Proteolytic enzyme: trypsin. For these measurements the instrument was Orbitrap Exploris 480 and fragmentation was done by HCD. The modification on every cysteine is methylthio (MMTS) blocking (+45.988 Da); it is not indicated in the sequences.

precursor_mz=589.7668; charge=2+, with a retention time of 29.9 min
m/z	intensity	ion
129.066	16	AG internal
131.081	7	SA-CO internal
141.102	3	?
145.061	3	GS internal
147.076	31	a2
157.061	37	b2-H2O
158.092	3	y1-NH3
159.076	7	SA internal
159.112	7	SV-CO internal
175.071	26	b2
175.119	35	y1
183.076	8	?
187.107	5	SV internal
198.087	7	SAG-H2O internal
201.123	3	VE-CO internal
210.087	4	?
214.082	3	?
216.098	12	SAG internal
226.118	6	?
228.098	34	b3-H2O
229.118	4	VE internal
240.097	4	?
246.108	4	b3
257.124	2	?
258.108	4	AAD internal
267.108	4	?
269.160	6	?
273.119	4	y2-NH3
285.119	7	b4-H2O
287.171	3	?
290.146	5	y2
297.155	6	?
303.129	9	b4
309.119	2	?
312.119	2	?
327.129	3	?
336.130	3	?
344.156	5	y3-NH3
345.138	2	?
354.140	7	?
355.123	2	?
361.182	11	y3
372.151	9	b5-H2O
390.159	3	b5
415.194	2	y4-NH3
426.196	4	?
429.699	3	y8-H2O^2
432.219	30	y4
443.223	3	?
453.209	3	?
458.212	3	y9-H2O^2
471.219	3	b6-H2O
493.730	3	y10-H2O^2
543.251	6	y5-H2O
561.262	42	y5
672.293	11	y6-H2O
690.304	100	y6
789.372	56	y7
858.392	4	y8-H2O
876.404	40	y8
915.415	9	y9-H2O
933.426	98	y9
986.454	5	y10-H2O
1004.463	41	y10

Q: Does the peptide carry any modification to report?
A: Negative.

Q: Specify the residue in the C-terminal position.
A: Arginine [R].

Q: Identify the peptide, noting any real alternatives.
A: SSAGSVEEAADR (prob. 0.99)

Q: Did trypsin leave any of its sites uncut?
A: It has none.